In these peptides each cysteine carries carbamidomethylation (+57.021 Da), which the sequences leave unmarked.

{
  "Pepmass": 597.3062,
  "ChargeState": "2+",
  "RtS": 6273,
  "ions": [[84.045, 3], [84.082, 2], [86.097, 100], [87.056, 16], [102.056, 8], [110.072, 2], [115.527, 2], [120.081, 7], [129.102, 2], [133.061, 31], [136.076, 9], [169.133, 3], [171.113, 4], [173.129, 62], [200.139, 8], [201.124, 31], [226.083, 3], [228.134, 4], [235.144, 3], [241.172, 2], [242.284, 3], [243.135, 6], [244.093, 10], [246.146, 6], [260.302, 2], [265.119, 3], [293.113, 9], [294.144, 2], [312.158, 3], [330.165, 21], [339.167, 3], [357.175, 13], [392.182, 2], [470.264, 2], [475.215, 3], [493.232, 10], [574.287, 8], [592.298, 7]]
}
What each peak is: {"133.061": "y2", "246.146": "y3", "201.124": "b2", "330.165": "b3", "493.232": "b4", "592.298": "b5", "228.134": "y3-H2O", "312.158": "b3-H2O", "475.215": "b4-H2O", "574.287": "b5-H2O", "173.129": "a2", "171.113": "int. LG", "226.083": "int. EN-H2O", "243.135": "int. IE", "244.093": "int. EN", "265.119": "int. EY-CO", "293.113": "int. EY", "339.167": "int. LEN-H2O", "357.175": "int. LEN", "392.182": "int. EYV", "470.264": "int. LENL", "84.045": "E-H2O immonium", "86.097": "L/I immonium", "87.056": "N immonium", "102.056": "E immonium", "136.076": "Y immonium"}
Peptide: SIEYVLENLGG (prob. 0.99)
PTMs: none | Formula: C53H84N12O19 | Calculated monoisotopic mass: 1192.5976 Da | Error: +0.2 ppm | Explained intensity: 91%

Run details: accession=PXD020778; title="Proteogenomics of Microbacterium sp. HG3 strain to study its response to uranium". The sample material stems from Microbacterium sp. The sample: strain: HG3. The digesting enzyme was trypsin. The peptides were measured on Q Exactive HF.